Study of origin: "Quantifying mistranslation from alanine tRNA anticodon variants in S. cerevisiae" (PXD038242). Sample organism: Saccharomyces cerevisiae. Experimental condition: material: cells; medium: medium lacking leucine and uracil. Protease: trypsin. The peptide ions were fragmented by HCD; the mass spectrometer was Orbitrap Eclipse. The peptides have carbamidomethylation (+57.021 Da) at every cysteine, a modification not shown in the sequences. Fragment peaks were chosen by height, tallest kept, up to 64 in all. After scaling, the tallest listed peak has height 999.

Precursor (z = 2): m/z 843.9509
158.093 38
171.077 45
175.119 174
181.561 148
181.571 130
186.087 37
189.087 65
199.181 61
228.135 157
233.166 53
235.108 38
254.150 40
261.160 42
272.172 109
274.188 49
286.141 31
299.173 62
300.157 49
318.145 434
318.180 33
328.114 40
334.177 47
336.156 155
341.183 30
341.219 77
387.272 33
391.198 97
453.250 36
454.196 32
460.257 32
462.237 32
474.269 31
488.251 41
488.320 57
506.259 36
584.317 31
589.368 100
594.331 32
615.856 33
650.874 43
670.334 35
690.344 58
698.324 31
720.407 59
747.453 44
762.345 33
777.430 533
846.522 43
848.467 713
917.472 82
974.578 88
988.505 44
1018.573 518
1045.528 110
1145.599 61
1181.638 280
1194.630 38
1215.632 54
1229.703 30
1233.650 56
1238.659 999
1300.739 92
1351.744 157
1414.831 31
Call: TSFLGYK(+42.01)AGMTTIVR
Match confidence: 99%
Mods: acetylation on K7
Molecular formula: C76H123N19O22S
Backbone bonds with an ion: 13 of 14
Protein: Large ribosomal subunit protein uL3 (RPL3, P14126)
Protein's organism: Saccharomyces cerevisiae
Observed mass: 1685.887 Da
Cleavage: one end was not made by the enzyme
Order not shown by the fragments: T1-S2
What each peak is:
* 158.093 = y1-17
* 171.077 = b2-18
* 175.119 = y1
* 189.087 = b2
* 233.166 = int. FL-28
* 235.108 = int. SF
* 261.160 = int. FL
* 274.188 = y2
* 299.173 = int. K(+42.01)AG
* 318.145 = b3-18
* 318.180 = int. FLG
* 334.177 = int. YK(+42.01)
* 336.156 = b3
* 387.272 = y3
* 391.198 = int. GYK(+42.01)
* 462.237 = int. GYK(+42.01)A
* 488.251 = b5-18
* 488.320 = y4
* 506.259 = b5
* 589.368 = y5
* 720.407 = y6
* 777.430 = y7
* 848.467 = y8
* 1018.573 = y9
* 1181.638 = y10
* 1238.659 = y11
* 1351.744 = y12